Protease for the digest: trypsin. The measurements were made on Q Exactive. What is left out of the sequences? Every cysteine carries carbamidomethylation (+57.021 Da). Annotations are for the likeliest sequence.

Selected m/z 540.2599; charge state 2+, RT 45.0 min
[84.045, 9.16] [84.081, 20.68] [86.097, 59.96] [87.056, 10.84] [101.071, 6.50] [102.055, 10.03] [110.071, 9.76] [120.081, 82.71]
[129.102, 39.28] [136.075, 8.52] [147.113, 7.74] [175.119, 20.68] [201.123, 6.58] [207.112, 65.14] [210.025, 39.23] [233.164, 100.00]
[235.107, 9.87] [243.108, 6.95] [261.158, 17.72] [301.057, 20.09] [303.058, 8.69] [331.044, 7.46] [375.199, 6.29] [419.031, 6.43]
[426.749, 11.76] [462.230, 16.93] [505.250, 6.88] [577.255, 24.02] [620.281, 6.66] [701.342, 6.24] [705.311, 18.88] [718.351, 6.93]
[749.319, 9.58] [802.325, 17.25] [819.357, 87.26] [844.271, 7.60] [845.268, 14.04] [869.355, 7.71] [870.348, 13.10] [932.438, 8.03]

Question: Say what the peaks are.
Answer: y1 (175.119); y4 (462.230); y5 (577.255); y7 (819.357); y8 (932.438); b2 (261.158); b3 (375.199); b6 (705.311); y7-NH3 (802.325); a2 (233.164); int. NQ (243.108); immonium E-H2O (84.045); immonium L/I (86.097); immonium N (87.056); immonium Q (101.071); immonium E (102.055); immonium F (120.081)

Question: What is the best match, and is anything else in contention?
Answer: FINQDSAER
Probability: 99%
Other possibilities: none